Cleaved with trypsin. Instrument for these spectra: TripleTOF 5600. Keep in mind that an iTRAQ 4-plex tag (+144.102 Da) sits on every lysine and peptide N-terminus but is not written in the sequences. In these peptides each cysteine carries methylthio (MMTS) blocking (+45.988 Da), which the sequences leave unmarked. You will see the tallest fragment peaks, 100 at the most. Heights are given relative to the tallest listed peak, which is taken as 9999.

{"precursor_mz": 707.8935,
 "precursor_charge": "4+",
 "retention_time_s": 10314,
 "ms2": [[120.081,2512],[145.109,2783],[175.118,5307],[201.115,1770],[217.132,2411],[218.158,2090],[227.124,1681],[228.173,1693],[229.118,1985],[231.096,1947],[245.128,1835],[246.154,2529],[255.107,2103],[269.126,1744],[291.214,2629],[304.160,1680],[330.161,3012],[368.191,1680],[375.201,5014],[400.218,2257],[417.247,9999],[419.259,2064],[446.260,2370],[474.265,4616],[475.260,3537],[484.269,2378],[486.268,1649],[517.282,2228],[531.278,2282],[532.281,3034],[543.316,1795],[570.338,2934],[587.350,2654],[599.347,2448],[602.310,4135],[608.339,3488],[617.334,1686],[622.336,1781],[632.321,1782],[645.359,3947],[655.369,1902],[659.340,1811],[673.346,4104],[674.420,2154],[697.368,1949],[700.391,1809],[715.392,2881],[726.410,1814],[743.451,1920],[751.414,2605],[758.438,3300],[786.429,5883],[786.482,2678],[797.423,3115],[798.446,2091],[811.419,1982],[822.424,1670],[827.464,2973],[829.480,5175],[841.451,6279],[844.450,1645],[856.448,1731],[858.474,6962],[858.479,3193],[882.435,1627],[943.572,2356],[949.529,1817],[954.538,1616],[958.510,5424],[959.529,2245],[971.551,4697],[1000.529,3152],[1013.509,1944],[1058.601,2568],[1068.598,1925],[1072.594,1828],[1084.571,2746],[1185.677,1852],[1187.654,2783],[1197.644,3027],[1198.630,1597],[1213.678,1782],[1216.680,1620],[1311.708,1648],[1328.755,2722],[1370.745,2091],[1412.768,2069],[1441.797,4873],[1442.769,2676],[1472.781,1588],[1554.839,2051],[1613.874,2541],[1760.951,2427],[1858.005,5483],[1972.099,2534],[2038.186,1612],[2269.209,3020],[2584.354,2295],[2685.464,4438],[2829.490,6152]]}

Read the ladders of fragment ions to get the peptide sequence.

For precursor m/z 707.8935 and charge 4+: neutral mass 2827.545 Da.

y ladder as read from the C-terminus, with water plus a proton (19.018) as the base:
y1 175.118: +156.100 = R
y2 304.160: +129.042 = E
y3 417.247: +113.087 = L/I
y4 532.281: +115.034 = D
y5 645.359: +113.078 = L/I
y6 758.438: +113.079 = L/I
y7 829.480: +71.042 = A
y8 958.510: +129.030 = E
y10 1213.678: +255.168 = maybe R + V; order not shown
y(n) 1613.874: +400.196 = a gap (residues unknown)
y(n) 1760.951: +147.077 = F
y(n) 1858.005: +97.054 = P
From the final y ion to the full peptide (MH+): 970.55 = a gap (residues unknown)

b series from the N-terminal end, starting value H+ (1.007):
b1 246.154: +245.147 = T with the terminal +144.10
b2 375.201: +129.047 = E
b3 474.265: +99.064 = V
b4 587.350: +113.085 = L/I
b5 743.451: +156.101 = R
b6 858.479: +115.028 = D
b7 971.551: +113.072 = L/I
b8 1068.598: +97.047 = P
b10 1328.755: +260.157 = maybe F + L/I; order not shown

From b 1328.755, y 1613.874 and the neutral mass: 113.07 = L/I
From b 1328.755, y 1213.678 and the neutral mass: 287.13 = maybe M + R, or T + W; order not shown

Result: TEVLRDLPFL(287.13 Da)(255.168 Da)EALLDLER, incomplete where a mass is shown. Leu and Ile weigh the same, so both are written L.

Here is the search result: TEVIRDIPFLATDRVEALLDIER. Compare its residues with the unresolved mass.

287.13: ATD, 287.112 by calculation
255.168: RV, 255.170 by calculation
The whole peptide comes to 2827.557 Da, against 2827.545 measured.

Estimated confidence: 99%
Assigned peaks:
- 120.081: Imm-F
- 145.109: whole tag
- 175.118: y1
- 218.158: a1
- 246.154: b1
- 304.160: y2
- 375.201: b2
- 400.218: y3-NH3
- 417.247: y3
- 474.265: b3
- 532.281: y4
- 587.350: b4
- 599.347: b9-H2O²⁺
- 608.339: b9²⁺
- 645.359: y5
- 715.392: y12²⁺
- 743.451: b5
- 758.438: y6
- 798.446: y14-H2O²⁺
- 829.480: y7
- 841.451: b6-NH3
- 858.479: b6
- 943.572: a7
- 954.538: b7-NH3
- 958.510: y8
- 971.551: b7
- 1068.598: b8
- 1197.644: b20-H2O²⁺
- 1213.678: y10
- 1311.708: y11-NH3
- 1328.755: b10
- 1613.874: y14
- 1760.951: y15
- 1858.005: y16